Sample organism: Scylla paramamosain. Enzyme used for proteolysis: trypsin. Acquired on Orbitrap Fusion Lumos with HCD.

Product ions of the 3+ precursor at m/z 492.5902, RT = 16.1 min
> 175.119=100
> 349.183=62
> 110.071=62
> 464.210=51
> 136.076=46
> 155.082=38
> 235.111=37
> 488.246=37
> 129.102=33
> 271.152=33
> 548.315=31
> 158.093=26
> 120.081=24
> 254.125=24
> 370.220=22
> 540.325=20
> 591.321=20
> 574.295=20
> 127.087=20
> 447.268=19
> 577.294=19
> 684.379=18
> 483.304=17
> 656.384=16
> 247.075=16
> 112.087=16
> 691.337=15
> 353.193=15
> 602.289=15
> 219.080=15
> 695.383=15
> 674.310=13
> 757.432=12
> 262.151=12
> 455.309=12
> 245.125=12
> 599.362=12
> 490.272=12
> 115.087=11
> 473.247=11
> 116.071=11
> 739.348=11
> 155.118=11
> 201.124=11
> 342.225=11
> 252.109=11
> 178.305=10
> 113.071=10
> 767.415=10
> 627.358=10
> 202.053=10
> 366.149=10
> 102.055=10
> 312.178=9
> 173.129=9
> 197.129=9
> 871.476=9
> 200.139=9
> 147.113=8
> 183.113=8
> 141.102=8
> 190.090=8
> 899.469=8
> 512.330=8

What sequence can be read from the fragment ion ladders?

The precursor's neutral mass is 1474.749 Da, given m/z 492.5902 and charge 3+.

Start at 19.018 (water plus a proton) and follow the y series from the C-terminus:
y1 175.119: +156.101 = R
y2 262.151: +87.032 = S
y3 349.183: +87.032 = S
y4 464.210: +115.027 = D
y5 577.294: +113.084 = L/I
y6 691.337: +114.043 = N
Step from the final y ion to the whole peptide (MH+): 784.42 = a gap, left open

From a start of one proton (1.007), the b ions read from the N-terminal end:
b2 271.152: +270.145 = a gap that may be N + R (this step gives no order)
b3 370.220: +99.068 = V
b4 483.304: +113.084 = L/I
b5 540.325: +57.021 = G
b6 627.358: +87.033 = S
b7 684.379: +57.021 = G
b9 899.469: +215.090 = a gap that may be N + T, or Q + S (this step gives no order)

Across the two ladders, b 684.379 to the complement of y 691.337: 101.05 = T

That gives <gap 270.145>VLGSGTNLDSSR; these steps do not settle the rest. Read L as L or I.

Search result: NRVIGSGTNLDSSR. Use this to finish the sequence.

- NR: calculated 270.144, observed 270.145
The peptide's calculated mass is 1474.749 Da.

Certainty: firm
Peaks accounted for: imm R-NH3 at 112.087, y1-NH3 at 158.093, y1 at 175.119, y2-NH3 at 245.125, b2-NH3 at 254.125, y2 at 262.151, b2 at 271.152, a3 at 342.225, y3 at 349.183, b3-NH3 at 353.193, b3 at 370.220, a4 at 455.309, y4 at 464.210, b4 at 483.304, a5 at 512.330, b5 at 540.325, y5 at 577.294, a6 at 599.362, b6 at 627.358, a7 at 656.384, y6-NH3 at 674.310, b7 at 684.379, y6 at 691.337, b8-H2O at 767.415, a9 at 871.476, b9 at 899.469